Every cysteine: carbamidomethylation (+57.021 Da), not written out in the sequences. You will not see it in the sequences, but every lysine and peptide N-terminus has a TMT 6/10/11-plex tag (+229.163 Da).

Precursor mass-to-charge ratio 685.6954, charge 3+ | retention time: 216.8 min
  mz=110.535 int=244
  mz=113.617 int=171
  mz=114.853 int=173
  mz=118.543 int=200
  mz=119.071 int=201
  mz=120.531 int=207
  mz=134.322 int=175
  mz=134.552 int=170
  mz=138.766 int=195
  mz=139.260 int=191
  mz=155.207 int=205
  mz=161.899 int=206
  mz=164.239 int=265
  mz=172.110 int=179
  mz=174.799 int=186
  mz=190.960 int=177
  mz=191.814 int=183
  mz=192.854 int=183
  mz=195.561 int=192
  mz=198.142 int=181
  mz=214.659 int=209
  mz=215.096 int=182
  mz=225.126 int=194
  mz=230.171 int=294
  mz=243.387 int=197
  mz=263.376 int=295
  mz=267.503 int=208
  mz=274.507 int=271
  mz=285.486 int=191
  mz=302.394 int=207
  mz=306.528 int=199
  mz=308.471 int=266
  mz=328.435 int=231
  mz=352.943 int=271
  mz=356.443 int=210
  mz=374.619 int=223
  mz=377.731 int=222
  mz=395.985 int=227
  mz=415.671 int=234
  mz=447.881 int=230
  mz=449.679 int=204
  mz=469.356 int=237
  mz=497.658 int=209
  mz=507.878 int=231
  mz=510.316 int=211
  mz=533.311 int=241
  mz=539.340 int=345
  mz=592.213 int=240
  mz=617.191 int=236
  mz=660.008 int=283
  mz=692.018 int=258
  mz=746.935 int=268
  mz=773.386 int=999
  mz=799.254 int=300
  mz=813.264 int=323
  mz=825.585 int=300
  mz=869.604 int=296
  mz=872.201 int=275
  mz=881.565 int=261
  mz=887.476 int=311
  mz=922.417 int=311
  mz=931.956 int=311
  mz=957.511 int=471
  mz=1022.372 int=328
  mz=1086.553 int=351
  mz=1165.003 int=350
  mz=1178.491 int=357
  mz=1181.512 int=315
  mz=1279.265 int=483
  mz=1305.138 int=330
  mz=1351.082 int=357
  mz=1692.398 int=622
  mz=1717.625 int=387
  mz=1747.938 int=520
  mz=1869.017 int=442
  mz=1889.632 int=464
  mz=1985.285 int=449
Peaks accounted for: 230.171 [tag ion]; 539.340 [y2]; 773.386 [b5]; 957.511 [b7]; 1086.553 [b8]
Best candidate: VDVDDLAEIAMDYK
Match probability: 0.90
Formula: C85[13C]8H149N17[15N]2O30S
Mass error: -0.2 ppm
Bonds covered: 4 of 13
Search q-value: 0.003
Measured neutral mass: 2054.064 Da
Residues the ladder does not order: V1-D5, L6-A7, I9-D12, Y13-K14

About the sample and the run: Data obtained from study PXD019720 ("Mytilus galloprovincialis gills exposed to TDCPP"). The sample is from Mytilus galloprovincialis. Digestion of the proteins employed trypsin. The mass spectrometer was LTQ Orbitrap Elite.